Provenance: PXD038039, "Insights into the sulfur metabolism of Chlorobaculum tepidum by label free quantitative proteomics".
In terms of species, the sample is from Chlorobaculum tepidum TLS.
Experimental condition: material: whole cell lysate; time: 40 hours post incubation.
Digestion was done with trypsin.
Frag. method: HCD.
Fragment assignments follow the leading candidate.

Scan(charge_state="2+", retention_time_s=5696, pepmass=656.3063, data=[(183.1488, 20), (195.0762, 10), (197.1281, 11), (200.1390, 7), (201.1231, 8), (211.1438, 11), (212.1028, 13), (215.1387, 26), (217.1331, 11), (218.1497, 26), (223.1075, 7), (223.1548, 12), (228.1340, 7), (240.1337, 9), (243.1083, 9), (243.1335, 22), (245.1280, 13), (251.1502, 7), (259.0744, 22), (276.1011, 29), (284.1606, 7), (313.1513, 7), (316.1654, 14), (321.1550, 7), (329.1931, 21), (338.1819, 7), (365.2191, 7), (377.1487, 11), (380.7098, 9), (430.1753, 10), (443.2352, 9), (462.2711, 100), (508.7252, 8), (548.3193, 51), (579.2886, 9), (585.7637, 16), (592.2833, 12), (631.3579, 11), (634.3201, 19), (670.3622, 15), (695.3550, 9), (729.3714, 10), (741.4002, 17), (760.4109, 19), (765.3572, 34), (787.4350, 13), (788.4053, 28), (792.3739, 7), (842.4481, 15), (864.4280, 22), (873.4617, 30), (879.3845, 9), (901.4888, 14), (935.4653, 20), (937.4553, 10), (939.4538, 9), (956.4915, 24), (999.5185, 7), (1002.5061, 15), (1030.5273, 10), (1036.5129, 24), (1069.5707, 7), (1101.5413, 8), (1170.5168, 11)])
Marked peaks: y2+ 218.1497 | y3+ 365.2191 | y4+ 462.2711 | y6+ 634.3201 | y7+ 765.3572 | y8+ 864.4280 | y9+ 935.4653 | y10+ 1036.5129 | b2+ 276.1011 | b3+ 377.1487 | y2-H2O+ 200.1390 | y2-NH3+ 201.1231 | b2-CH4SO+ 212.1028 | b2-NH3+ 259.0744 | b3-CH4SO+ 313.1513 | b4-H2O+ 430.1753 | int PFA 316.1654
Candidate: M[+15.9949]QTAVMGDPFAK
Certainty: high
Modifications: oxidation on M1 | Calculated monoisotopic mass: 1310.5999 Da | Cleavages seen: 8 of 11 | Protein's organism: Chlorobaculum tepidum | Measured neutral mass: 1310.598 Da | Residues the ladder does not order: M1-Q2, G7-D8, A11-K12
Another precursor seems to contribute: SGYQRPVIEGGQM[+15.9949]PIYR/3 at m/z 656.33, with y2+ 338.1819 | y4+ 548.3193 | b5+ 592.2833 | y5+ 695.3550 | b7+ 788.4053 | b8+ 901.4888 | y8+ 937.4553 | b9+ 1030.5273